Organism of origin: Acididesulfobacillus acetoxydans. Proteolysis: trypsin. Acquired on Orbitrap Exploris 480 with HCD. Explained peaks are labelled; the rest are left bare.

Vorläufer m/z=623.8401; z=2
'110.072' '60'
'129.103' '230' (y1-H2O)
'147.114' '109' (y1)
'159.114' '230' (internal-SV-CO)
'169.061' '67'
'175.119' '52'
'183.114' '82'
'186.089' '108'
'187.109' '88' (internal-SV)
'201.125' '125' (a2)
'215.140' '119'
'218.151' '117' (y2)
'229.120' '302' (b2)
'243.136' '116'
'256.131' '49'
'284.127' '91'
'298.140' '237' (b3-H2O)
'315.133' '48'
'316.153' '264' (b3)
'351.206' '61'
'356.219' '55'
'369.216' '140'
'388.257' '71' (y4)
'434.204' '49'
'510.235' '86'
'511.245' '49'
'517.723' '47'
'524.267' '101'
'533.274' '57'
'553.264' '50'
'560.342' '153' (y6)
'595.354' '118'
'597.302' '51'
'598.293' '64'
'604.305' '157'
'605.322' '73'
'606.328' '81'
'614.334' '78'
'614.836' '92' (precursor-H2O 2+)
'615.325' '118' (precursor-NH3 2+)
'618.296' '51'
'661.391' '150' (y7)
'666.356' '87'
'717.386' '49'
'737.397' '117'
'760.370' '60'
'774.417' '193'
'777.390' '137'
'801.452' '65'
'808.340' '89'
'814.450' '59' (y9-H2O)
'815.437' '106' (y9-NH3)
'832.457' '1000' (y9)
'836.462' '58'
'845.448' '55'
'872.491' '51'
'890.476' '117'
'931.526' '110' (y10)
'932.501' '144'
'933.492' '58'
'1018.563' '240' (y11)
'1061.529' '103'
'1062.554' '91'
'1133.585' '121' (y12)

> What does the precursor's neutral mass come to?
A neutral mass of 1245.666 Da follows from (m/z − 1.00728) × 2.

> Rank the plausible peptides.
{"LDSVGNTTAAVAK": "99%"}

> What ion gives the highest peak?
That peak, m/z 832.457, is y9: the last 9 residues (GNTTAAVAK), charge 1+.

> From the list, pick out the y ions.
y1, y2, y4, y6, y7, y9, y10, y11 and y12.